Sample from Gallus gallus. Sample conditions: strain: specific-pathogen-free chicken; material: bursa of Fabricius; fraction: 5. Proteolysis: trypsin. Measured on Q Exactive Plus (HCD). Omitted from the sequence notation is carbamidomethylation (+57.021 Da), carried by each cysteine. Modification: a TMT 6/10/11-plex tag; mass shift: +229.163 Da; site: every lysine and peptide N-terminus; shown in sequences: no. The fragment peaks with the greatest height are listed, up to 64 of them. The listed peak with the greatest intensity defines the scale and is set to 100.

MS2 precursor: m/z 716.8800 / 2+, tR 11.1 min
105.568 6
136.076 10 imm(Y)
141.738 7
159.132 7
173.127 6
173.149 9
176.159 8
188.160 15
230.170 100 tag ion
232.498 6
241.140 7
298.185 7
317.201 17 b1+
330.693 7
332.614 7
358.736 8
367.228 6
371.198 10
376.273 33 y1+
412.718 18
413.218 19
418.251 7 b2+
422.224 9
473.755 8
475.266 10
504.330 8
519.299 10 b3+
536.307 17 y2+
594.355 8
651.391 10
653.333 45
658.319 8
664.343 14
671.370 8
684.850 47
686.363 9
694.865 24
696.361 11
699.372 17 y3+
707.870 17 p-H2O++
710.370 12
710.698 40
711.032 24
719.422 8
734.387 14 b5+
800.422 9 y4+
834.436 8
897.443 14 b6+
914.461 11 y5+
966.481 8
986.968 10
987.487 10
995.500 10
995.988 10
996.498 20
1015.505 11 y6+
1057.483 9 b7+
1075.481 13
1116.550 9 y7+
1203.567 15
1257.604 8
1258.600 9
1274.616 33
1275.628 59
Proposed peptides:
#1 STTNTYCK - 0.99
Mods: only the fixed ones
Elemental formula: C55[13C]8H103N13[15N]2O20S
Precursor mass error: +1.5 ppm
Intensity explained: 31%
Protein's organism: Gallus gallus
Observed mass: 1431.745 Da
Order taken from the database: none